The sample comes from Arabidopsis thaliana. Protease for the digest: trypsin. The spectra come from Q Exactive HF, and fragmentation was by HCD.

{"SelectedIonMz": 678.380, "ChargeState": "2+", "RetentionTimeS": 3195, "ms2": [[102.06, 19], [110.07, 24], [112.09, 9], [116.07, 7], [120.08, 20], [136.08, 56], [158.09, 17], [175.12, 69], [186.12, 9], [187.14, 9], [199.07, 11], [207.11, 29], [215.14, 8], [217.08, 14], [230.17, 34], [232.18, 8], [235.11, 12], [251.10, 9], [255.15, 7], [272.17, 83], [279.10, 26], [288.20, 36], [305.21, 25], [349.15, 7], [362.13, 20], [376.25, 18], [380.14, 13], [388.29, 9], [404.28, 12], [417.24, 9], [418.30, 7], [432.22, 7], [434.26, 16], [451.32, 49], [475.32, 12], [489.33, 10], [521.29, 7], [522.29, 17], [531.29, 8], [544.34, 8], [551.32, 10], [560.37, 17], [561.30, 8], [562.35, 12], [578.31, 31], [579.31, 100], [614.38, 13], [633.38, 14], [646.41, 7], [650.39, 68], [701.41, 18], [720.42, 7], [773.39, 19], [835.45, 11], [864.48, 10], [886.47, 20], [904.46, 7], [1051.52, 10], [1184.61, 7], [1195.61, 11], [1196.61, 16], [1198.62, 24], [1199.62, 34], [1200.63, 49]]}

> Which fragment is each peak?
102.06 [immonium E], 112.09 [immonium R-NH3], 136.08 [immonium Y], 158.09 [y1-NH3], 175.12 [y1], 288.20 [y2], 305.21 [tag ion], 376.25 [b1], 417.24 [y3], 489.33 [b2], 560.37 [b3]

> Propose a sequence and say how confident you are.
[+304.2071]-AIAYSEELR
Reliability: firm, 99%

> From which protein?
Probable carboxylesterase 11 (CXE11, Q9LK21), residues 398 to 406; number of other genes with the same peptide: 3.

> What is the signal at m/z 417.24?
For m/z 417.24, the assignment is y3: the last 3 residues (ELR), charge 1+.

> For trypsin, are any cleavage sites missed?
No missed sites.